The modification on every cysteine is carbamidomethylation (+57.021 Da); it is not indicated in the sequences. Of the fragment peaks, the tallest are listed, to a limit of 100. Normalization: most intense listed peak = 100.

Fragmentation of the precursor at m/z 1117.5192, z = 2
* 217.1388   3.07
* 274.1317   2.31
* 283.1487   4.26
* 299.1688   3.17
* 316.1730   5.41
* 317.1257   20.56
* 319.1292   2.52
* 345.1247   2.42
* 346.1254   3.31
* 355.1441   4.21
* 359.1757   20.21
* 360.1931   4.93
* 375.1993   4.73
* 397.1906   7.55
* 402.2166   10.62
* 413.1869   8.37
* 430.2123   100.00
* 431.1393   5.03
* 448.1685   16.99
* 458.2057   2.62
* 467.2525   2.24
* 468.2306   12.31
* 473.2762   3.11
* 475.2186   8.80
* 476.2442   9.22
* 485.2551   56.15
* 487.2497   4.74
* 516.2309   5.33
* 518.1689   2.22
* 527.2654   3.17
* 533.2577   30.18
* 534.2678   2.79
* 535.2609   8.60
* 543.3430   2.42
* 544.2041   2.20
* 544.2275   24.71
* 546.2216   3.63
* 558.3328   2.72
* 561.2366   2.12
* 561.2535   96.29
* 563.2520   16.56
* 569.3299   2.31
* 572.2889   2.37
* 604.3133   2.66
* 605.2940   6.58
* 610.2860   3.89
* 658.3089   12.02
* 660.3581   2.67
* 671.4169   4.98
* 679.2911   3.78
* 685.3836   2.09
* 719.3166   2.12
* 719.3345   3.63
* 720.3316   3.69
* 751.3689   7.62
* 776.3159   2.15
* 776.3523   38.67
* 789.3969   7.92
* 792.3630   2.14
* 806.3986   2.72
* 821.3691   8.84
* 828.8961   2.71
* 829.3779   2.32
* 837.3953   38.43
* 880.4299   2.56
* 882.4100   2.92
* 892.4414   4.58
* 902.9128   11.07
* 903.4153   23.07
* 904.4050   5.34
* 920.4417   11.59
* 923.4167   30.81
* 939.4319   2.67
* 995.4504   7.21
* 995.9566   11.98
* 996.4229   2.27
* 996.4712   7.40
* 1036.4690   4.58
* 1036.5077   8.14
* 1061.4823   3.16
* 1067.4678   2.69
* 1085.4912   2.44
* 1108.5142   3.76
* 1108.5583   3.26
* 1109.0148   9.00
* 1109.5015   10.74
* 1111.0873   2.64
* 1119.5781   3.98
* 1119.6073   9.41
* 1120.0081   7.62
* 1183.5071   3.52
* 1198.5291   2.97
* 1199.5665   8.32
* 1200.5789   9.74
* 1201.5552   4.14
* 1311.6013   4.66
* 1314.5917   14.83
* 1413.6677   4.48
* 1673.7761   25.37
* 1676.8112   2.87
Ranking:
* LMNAMPYVDYLFGNETEAR (99%)
Mods: none; Theoretical neutral mass: 2233.0184 Da; Explained intensity: 69%; Cleavages seen: 15 of 18; Observed mass: 2233.024 Da
Peak assignments: 217.1388: a2+, 317.1257: int. MNA, 359.1757: b3+, 360.1931: int. PYV, 375.1993: y3+, 402.2166: a4+, 413.1869: b4-NH3+, 430.2123: b4+, 448.1685: int. MNAM, 475.2186: int. PYVD, 476.2442: y4+, 533.2577: a5+, 544.2275: b5-NH3+, 561.2535: b5+, 605.2940: y5+, 658.3089: b6+, 719.3345: y6+, 751.3689: int. PYVDYL, 776.3523: y7+, 821.3691: b7+, 828.8961: y14-NH3++, 837.3953: y14++, 892.4414: a8+, 902.9128: y15++, 903.4153: b8-NH3+, 920.4417: b8+, 923.4167: y8+, 995.4504: y17++, 995.9566: y17++ 13C, 1036.5077: y9+, 1108.5142: p-H2O++, 1109.0148: p-NH3++, 1198.5291: b10+, 1199.5665: y10+, 1200.5789: y10+ 13C, 1311.6013: b11+, 1314.5917: y11+, 1413.6677: y12+, 1673.7761: y14+

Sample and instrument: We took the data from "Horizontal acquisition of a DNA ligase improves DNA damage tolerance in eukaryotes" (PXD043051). The sample under study is from Adineta vaga. The digesting enzyme was trypsin. Measured on timsTOF Pro.